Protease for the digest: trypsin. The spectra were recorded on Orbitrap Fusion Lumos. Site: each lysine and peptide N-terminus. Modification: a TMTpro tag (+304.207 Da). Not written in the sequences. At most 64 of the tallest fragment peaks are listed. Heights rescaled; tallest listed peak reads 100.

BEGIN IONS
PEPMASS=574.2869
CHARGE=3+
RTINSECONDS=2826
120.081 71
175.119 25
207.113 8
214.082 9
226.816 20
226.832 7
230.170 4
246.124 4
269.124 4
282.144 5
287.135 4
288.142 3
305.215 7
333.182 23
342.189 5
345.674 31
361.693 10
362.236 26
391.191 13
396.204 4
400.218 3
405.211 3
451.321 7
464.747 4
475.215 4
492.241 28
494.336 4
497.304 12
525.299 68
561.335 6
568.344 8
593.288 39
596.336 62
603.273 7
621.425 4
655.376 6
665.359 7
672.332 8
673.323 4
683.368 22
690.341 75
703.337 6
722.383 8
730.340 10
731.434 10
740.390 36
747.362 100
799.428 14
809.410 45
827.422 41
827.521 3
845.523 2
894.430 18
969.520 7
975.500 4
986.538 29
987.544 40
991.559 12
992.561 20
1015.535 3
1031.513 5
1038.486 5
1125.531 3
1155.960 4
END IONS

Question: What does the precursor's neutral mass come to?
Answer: In daltons, 1719.839, from (m/z − 1.00728) × 3.

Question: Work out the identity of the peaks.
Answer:
mz,ion
175.119,y1
391.191,y3
492.241,y4
593.288,y5
690.341,y6
345.674,y6(2+)
747.362,y7
894.430,y8
1038.486,y10
362.236,b1
525.299,b2
596.336,b3
683.368,b4
740.390,b5
827.422,b6
1031.513,b8
287.135,y2-NH3
475.215,y4-NH3
288.142,y5-H2O(2+)
672.332,y6-H2O
730.340,y7-NH3
665.359,b4-H2O
722.383,b5-H2O
809.410,b6-H2O
497.304,a2
568.344,a3
655.376,a4
799.428,a6
120.081,imm. F
305.215,whole tag

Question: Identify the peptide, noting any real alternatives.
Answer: {"GYASGSFGPTTSER": "very high, 99%"}

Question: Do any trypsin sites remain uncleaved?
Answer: No missed sites.